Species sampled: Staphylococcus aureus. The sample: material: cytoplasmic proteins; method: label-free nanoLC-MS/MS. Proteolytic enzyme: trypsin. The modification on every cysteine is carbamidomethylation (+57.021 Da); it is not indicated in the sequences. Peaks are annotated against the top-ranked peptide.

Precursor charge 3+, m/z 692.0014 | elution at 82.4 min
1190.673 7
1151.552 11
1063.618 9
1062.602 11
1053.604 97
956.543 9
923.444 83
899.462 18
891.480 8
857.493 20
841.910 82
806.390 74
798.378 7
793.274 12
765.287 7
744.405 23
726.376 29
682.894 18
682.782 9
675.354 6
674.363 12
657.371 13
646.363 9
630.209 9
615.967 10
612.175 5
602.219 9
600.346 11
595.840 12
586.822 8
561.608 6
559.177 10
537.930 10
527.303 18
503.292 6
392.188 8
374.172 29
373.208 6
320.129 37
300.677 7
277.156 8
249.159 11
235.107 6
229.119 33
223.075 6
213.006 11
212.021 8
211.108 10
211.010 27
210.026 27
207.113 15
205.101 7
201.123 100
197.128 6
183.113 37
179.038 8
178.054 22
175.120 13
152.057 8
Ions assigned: [(175.12, "y1 +R"), (503.29, "y4 +AKE"), (600.35, "y5 +P"), (300.68, "y5^2+"), (657.37, "y6 +G"), (744.41, "y7 +S"), (857.49, "y8 +L"), (956.54, "y9 +V"), (1053.60, "y10 +P"), (527.30, "y10^2+"), (1190.67, "y11 +H"), (595.84, "y11^2+"), (646.36, "y12^2+ +T"), (726.38, "y13^2+ +C"), (806.39, "y14^2+ +C"), (841.91, "y15^2+ +A"), (561.61, "y15^3+"), (923.44, "y16^2+ +Y"), (615.97, "y16^3+"), (229.12, "b2 +EV"), (392.19, "b3 +Y"), (586.82, "y11-18^2+"), (211.11, "b2-18"), (374.17, "b3-18"), (201.12, "a2"), (197.13, "internal PV"), (207.11, "internal YA-28"), (235.11, "internal YA"), (559.18, "internal CCTH")]
Leading candidate: EVYACCTHPVLSGPAKER - firm
PTMs: only the fixed ones; Mass error: +2.5 ppm; Matched intensity: 66%; Backbone bonds with an ion: 14 of 17; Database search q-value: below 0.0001; Protein: Ribose-phosphate pyrophosphokinase (prs, P65236); Organism: Staphylococcus aureus; Neutral mass: 2072.982 Da